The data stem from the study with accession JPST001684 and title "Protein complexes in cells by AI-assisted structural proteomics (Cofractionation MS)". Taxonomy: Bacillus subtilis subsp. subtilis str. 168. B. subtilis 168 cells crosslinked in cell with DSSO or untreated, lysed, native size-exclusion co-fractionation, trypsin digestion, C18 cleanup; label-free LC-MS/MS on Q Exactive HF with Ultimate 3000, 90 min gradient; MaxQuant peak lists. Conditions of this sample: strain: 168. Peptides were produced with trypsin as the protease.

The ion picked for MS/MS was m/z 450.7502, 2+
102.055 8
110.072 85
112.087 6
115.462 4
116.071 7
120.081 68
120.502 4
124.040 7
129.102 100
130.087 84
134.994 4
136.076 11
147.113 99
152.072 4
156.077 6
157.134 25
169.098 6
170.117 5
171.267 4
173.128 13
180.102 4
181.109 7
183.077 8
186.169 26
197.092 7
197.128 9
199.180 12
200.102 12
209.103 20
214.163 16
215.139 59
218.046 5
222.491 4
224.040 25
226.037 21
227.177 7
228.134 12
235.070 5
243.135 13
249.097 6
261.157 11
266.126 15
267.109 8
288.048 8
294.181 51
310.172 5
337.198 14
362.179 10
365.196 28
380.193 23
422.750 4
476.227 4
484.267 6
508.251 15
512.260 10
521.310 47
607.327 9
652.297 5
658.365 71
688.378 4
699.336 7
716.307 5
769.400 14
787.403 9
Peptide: LEHAGVFK (prob. 99%)
PTMs: none
Molecular formula: C42H65N11O11
Theoretical neutral mass: 899.4865 Da
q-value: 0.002
From protein: Galactose-1-phosphate uridylyltransferase (galT, P39575)
Position in protein: 480-487
Protein's organism: Bacillus subtilis
Peptide ends: one end was not made by the enzyme
Order not shown by the fragments: A4-G5
Peak annotations: 147.113 is y1; 294.181 is y2; 521.310 is y5; 261.157 is y5 2+; 658.365 is y6; 787.403 is y7; 243.135 is b2; 380.193 is b3; 508.251 is b5; 607.327 is b6; 129.102 is y1-H2O; 130.087 is y1-NH3; 769.400 is y7-H2O; 362.179 is b3-H2O; 215.139 is a2; 181.109 is internal-HA-CO; 209.103 is internal-HA; 228.134 is internal-AGV; 249.097 is internal-EH-H2O; 266.126 is internal-HAG; 267.109 is internal-EH; 365.196 is internal-HAGV; 102.055 is imm(E); 110.072 is imm(H); 120.081 is imm(F)